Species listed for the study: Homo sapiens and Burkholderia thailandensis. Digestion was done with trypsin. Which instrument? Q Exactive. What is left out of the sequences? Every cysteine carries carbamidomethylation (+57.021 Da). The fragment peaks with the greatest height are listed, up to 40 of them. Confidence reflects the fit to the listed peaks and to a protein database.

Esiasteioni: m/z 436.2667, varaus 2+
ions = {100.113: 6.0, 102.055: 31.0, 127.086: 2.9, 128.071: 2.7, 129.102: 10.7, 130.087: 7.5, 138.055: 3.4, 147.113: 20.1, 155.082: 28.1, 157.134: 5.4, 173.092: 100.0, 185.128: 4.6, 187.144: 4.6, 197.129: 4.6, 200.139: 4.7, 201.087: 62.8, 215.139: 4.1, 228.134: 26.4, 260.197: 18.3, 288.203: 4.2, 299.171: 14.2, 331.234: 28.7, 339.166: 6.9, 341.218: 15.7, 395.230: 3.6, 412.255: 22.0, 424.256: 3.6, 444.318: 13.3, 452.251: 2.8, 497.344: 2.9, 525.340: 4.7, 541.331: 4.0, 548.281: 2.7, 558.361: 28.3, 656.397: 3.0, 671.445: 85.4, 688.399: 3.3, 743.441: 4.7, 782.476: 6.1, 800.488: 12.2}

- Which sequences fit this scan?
  1) AELNIALK (0.99)

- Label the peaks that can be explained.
  147.113,y1
260.197,y2
331.234,y3
444.318,y4
558.361,y5
671.445,y6
800.488,y7
201.087,b2
129.102,y1-H2O
130.087,y1-NH3
541.331,y5-NH3
782.476,y7-H2O
173.092,a2
157.134,int(IA-CO)
185.128,int(IA)
200.139,int(LN-CO)
228.134,int(LN)
299.171,int(NIA)
341.218,int(LNI)
412.255,int(LNIA)
102.055,immonium E

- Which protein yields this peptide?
  Small ribosomal subunit protein uS8 (rpsH, Q2SU41, Burkholderia thailandensis), residues 58 to 65.